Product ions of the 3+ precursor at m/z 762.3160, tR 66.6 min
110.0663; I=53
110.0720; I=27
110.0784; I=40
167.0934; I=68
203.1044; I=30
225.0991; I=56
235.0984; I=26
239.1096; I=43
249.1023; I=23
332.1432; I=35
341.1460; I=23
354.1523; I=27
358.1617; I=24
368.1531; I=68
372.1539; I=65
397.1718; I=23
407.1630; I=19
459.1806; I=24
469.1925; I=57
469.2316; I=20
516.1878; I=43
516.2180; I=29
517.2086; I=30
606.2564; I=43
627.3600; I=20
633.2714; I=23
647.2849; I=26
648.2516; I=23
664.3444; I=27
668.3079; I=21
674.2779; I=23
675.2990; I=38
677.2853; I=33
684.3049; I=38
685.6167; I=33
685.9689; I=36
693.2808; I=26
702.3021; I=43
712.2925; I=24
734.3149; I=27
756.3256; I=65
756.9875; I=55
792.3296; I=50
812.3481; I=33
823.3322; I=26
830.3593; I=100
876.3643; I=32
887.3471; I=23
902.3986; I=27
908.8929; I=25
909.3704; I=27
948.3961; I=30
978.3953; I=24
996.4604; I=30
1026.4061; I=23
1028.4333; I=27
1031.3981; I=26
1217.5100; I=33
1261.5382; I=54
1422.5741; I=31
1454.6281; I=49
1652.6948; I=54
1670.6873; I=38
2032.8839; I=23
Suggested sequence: TEHTHSHH(cam)TEEAESVGSHSE (prob. 40%); alternatively TEHTHSHHTE(cam)EAESVGSHSE (prob. 15%); alternatively TEHTHSHHTEE(cam)AESVGSHSE (prob. 15%); alternatively something else (prob. 30%)
These differ only in where the modification sits.
Observed mass: 2283.926 Da
What each peak is (first sequence): 110.0720 (H immonium); 203.1044 (a2); 225.0991 (int(HS)); 368.1531 (b3); 372.1539 (y3); 459.1806 (y4); 516.2180 (y10^2); 606.2564 (b5); 684.3049 (y7-18); 702.3021 (y7); 756.3256 (p-18^3); 792.3296 (b13^2); 812.3481 (b7-18); 830.3593 (b7); 876.3643 (b15-18^2); 902.3986 (y9); 908.8929 (y16^2); 948.3961 (b17-18^2); 1261.5382 (y12); 1454.6281 (b12); 1652.6948 (b14-18); 1670.6873 (b14); 2032.8839 (b18-18)

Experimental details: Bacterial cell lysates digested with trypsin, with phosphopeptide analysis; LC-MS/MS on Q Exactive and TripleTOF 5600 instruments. Recorded for this sample: organism: Helicobacter pylori. The peptides come from proteins digested with trypsin.